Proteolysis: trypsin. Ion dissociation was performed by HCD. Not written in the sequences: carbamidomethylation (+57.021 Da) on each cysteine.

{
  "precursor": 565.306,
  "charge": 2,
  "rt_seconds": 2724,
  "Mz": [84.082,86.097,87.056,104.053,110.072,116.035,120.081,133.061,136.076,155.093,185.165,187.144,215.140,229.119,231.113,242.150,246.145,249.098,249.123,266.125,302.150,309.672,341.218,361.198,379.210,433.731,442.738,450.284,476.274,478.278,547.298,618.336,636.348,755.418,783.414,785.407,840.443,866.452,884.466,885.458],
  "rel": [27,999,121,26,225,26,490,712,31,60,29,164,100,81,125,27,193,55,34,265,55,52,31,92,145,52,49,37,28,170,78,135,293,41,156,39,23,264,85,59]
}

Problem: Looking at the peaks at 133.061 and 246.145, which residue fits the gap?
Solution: The distance between the peaks is 113.084, which fits the residue mass of leucine or isoleucine (L/I), 113.084.

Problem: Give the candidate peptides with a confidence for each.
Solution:
  HQLVSAFTLN | 99%

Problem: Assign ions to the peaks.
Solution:
* 133.061 = y1
* 246.145 = y2
* 266.125 = b2
* 379.210 = b3
* 478.278 = b4
* 636.348 = b6
* 783.414 = b7
* 884.466 = b8
* 442.738 = b8 2+
* 116.035 = y1-NH3
* 229.119 = y2-NH3
* 249.098 = b2-NH3
* 361.198 = b3-H2O
* 547.298 = b5-H2O
* 618.336 = b6-H2O
* 309.672 = b6-H2O 2+
* 866.452 = b8-H2O
* 433.731 = b8-H2O 2+
* 450.284 = a4
* 755.418 = a7
* 187.144 = internal TL-CO
* 215.140 = internal TL
* 231.113 = internal FT-H2O
* 242.150 = internal QL
* 249.123 = internal FT
* 341.218 = internal QLV
* 86.097 = imm(L/I)
* 87.056 = imm(N)
* 110.072 = imm(H)
* 120.081 = imm(F)

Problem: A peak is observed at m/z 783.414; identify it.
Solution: The peak at m/z 783.414 is the ion b7, which here means the first 7 residues (HQLVSAF), charge 1+.

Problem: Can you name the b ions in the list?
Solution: b2, b3, b4, b6, b7 and b8.